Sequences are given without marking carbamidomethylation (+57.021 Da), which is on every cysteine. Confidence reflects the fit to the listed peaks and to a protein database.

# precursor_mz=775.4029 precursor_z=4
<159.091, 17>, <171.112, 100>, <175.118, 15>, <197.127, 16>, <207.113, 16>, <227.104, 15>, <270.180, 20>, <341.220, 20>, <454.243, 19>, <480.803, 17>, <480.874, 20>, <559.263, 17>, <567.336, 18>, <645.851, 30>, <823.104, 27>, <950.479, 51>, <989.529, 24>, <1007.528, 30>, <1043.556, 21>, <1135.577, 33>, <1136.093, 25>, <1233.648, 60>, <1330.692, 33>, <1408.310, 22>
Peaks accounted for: 159.09 [imm W] | 171.11 [b2] | 175.12 [y1] | 197.13 [int(PV)] | 270.18 [b3] | 341.22 [b4] | 454.24 [int(PVWA)] | 567.34 [y5] | 950.48 [y19^2] | 1135.58 [y22^2] | 1233.65 [y24^2]
Proposed sequence: AVVAYEPVWAIGTGLTASPAQAQEVHAAIR with a sodium ion in place of a proton (+21.982 Da) (unlocalised) (tentative, 40%); other (tentative, 60%)
Measured neutral mass: 3097.582 Da

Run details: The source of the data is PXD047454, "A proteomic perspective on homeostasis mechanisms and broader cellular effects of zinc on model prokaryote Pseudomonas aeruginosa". Sample species: Pseudomonas aeruginosa PAO1. Sample conditions: material: cells; medium: M9 minimal medium; time: 16 h (mid-log phase). The sample was digested using trypsin. Recorded on Q Exactive.